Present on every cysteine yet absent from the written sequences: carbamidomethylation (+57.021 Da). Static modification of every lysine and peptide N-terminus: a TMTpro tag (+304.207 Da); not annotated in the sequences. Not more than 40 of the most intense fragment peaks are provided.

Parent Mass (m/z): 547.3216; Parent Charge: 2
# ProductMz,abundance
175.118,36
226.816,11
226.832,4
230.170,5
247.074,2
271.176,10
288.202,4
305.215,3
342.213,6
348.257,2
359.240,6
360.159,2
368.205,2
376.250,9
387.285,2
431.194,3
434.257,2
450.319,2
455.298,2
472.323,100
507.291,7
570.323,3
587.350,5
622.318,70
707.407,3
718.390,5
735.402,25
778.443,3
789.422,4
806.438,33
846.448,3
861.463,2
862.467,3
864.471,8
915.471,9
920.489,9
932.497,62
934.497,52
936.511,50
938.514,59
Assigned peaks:
mz,ion
175.118,y1 +R
288.202,y2 +L
359.240,y3 +A
472.323,y4 +I
587.350,y5 +D
718.390,y6 +M
376.250,b1 +A
507.291,b2 +M
622.318,b3 +D
735.402,b4 +I
806.438,b5 +A
271.176,y2-NH3
342.213,y3-NH3
455.298,y4-NH3
570.323,y5-NH3
348.257,a1
707.407,a4
778.443,a5
247.074,internal MD
360.159,internal MDI
431.194,internal MDIA
305.215,tag ion
Putative peptide: AMDIALR
P(correct): 75%
Also possible: AMDIAIR, 20%
Leucine and isoleucine cannot be told apart here.
Measured neutral mass: 1092.629 Da

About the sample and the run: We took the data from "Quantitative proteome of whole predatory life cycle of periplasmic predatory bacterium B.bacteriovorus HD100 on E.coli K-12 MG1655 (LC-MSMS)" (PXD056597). Sample organism: Bdellovibrio bacteriovorus HD100. Recorded for this sample: strain: HD100 and K-12 MG1655; material: cell pellet; genotype: wild type; medium: Ca/HEPES buffer. The digest was prepared with trypsin. Acquisition instrument: Orbitrap Fusion Lumos.